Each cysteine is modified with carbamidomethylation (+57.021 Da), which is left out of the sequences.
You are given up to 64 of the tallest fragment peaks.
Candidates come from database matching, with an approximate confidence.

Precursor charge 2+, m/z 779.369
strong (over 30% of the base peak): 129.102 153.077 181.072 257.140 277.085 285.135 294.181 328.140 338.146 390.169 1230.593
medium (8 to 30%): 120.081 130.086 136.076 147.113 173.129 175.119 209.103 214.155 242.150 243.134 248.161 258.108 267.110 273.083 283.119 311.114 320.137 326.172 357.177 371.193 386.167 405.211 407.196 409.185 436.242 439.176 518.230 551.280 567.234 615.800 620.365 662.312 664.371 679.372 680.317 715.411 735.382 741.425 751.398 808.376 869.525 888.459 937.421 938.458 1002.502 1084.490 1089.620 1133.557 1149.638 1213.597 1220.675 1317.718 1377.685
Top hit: (carb)-HFPMNHSLQEFK
Certainty: 0.99
Share of listed intensity explained: 41%
Bond coverage: 9 of 11
Source protein: Phosphatidylinositol 3,4,5-trisphosphate-dependent Rac exchanger 1 protein (PREX1, Q8TCU6)
Taxon: Homo sapiens
Measured neutral mass: 1556.723 Da
Order not shown by the fragments: P3-M4, Q9-E10
Identified fragments: y1 +K (147.113); y2 +F (294.181); y4 +QE (551.280); y5 +L (664.371); y6 +S (751.398); y7 +H (888.459); y8 +N (1002.502); y10 +PM (1230.593); y10++ (615.800); b1 +(carb)-H (181.072); b2 +F (328.140); y1-H2O (129.102); y1-NH3 (130.086); y3-H2O (405.211); b7-NH3++ (439.176); a1 (153.077); int. LQE (371.193); int. PMNHS (567.234); int. PMNHSL (680.317); imm. F (120.081)

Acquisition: organism=Homo sapiens. Recorded for this sample: clinical group: histologically normal; time: adult; material: monocytes; extract: basic reversed-phase peptide fractionation; method: basic reversed-phase fractionation, LTQ Orbitrap Elite; fraction: 15. The proteins had been digested by trypsin. Peptide fragmentation: HCD.